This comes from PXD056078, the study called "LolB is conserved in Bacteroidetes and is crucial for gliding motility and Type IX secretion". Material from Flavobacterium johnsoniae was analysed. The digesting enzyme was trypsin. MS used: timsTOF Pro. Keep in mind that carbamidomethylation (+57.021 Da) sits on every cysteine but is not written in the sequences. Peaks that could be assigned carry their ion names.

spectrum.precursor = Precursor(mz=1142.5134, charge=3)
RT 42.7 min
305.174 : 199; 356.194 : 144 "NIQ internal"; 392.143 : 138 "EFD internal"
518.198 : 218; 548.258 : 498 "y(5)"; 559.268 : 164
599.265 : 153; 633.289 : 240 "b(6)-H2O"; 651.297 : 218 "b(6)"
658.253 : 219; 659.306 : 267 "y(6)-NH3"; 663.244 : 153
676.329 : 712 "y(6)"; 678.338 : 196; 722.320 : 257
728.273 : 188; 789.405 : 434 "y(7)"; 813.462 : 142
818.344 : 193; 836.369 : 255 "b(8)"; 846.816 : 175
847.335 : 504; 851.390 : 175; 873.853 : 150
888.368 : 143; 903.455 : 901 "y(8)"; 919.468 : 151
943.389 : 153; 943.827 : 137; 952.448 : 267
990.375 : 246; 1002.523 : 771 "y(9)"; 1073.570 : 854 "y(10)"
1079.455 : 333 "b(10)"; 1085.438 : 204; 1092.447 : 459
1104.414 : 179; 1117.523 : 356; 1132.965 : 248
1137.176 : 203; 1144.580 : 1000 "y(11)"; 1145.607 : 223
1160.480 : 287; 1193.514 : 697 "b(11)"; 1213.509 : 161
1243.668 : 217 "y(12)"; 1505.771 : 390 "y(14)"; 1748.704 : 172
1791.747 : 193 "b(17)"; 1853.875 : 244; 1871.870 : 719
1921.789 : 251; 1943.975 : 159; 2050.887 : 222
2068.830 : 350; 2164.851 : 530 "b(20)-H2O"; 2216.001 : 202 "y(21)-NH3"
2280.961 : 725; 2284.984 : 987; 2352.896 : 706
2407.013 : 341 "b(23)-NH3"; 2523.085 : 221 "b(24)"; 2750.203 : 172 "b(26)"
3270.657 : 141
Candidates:
1. YTGTLDANDQNPDDDGVEFDVAAVNIQENGTK (90%)
Modified residues: none; Calculated monoisotopic mass: 3424.5179 Da; Matched intensity: 47%; Cleavages seen: 14 of 31; Species: Flavobacterium johnsoniae; Precursor neutral mass: 3424.518 Da